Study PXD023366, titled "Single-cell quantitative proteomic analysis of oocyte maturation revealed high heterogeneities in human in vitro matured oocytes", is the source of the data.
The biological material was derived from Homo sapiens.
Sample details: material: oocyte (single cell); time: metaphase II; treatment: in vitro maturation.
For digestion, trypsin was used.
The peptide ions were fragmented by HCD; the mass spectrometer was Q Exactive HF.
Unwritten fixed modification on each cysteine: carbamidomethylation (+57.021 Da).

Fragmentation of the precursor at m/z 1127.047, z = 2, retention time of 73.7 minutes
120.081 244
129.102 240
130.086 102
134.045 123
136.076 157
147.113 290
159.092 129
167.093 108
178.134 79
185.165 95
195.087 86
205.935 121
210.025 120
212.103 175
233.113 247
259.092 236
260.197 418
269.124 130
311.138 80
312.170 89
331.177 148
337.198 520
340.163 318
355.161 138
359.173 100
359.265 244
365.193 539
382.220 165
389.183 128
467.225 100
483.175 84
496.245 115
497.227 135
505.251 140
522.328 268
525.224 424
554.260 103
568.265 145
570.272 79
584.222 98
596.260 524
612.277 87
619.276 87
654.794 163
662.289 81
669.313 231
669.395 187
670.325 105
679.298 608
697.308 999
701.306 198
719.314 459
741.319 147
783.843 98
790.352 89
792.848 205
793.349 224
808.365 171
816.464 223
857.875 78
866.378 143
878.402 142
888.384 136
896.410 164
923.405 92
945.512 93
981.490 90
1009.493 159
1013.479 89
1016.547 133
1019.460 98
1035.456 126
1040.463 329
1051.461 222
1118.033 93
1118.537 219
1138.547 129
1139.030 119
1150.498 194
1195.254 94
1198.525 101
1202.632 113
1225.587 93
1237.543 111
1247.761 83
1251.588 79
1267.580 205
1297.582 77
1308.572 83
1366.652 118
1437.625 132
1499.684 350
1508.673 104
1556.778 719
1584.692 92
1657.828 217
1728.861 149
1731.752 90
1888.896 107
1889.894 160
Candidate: LGGHCATPEQWAEFFYVLK
Chance of being right: 99%
Elemental formula: C106H149N25O28S
Calculated monoisotopic mass: 2252.0725 Da
Explained intensity: 64%
Bond coverage: 15 of 18
Protein match: NACHT, LRR and PYD domains-containing protein 7 (NLRP7, Q8WX94)
Location: 768-786
Residues whose order the peaks leave open: L1-G3, P8-E9
Interpreted peaks: 697.308 (b7); 1556.778 (y12); 679.298 (b7-H2O); 365.193 (b4); 596.260 (b6); 337.198 (a4); 719.314 (b13++); 525.224 (b5); 260.197 (y2); 147.113 (y1); 522.328 (y4); 120.081 (imm(F)); 359.265 (y3); 129.102 (y1-H2O); 669.313 (a7); 793.349 (b14++ M+1); 816.464 (y6); 1051.461 (b10); 1118.537 (parent-NH3++); 1657.828 (y13); 792.848 (b14++); 669.395 (y5); 654.794 (b12++); 1889.894 (y15 M+1); 136.076 (imm(Y)); 1728.861 (y14); 741.319 (int PEQWAE); 568.265 (a6); 866.378 (b15++); 355.161 (int PEQ); 497.227 (a5); 1016.547 (y8); 1437.625 (b13); 159.092 (imm(W)); 1202.632 (y9); 1237.543 (b11); 167.093 (int GH-CO); 1888.896 (y15); 130.086 (y1-NH3); 783.843 (b14-H2O++); 945.512 (y7); 1118.033 (parent-H2O++); 923.405 (b9); 1584.692 (b14); 1731.752 (b15); 1013.479 (y16++); 612.277 (int PEQWA); 619.276 (b11++); 195.087 (int GH); 1308.572 (b12); 311.138 (int FY); 857.875 (b15-NH3++)